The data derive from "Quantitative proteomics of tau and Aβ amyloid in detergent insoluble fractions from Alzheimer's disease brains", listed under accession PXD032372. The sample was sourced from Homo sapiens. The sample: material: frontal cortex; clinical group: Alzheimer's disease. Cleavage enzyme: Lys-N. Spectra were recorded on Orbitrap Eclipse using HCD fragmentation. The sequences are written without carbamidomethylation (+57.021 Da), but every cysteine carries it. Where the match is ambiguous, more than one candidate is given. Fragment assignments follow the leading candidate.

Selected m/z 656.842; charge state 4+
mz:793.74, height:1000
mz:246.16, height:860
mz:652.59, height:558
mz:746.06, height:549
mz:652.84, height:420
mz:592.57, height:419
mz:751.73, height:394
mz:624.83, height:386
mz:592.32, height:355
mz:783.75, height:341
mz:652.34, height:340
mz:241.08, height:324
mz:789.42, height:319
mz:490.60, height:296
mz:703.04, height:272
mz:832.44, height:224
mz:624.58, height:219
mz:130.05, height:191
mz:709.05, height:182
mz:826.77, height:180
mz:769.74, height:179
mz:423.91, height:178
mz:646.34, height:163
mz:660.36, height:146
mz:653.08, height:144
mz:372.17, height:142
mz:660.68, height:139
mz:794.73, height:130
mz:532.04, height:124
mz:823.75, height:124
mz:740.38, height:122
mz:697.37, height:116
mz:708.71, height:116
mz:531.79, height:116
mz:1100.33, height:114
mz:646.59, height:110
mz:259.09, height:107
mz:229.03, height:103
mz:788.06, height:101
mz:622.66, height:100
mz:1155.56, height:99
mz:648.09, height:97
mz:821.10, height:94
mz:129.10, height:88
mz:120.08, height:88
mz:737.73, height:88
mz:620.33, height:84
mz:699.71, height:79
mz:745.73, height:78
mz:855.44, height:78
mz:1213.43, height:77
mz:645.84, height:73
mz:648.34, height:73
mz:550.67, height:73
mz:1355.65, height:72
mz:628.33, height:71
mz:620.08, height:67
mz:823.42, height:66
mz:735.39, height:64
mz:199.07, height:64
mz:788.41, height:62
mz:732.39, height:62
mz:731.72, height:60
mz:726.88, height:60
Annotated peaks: y2 = 246.16; y10+++ = 423.91; y12++ = 735.39; y12+++ = 490.60; y15+++ = 628.33; y17+++ = 708.71; y18+++ = 751.73; y19+++ = 789.42; y19++++ = 592.32; y20+++ = 832.44; y20++++ = 624.58; b1 = 130.05; b2 = 259.09; b3 = 372.17; b9 = 1155.56; b11 = 1355.65; b19+++ = 793.74; y7-NH3 = 855.44; y12-NH3++ = 726.88; b2-H2O = 241.08; precursor-H2O++++ = 652.34; precursor-NH3++++ = 652.59; y19++++ 13C = 592.57; y20++++ 13C = 624.83; precursor-NH3++++ 13C = 652.84; y17+++ 13C = 709.05
What it could be:
1) (ac)-SELEQLRQEAEQLRNQIRDAR [0.90]
Chemical formula: C107H182N38O39; Share of listed intensity explained: 61%; Bonds covered: 8 of 20; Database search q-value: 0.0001; Taxon: Homo sapiens; Neutral mass: 2623.339 Da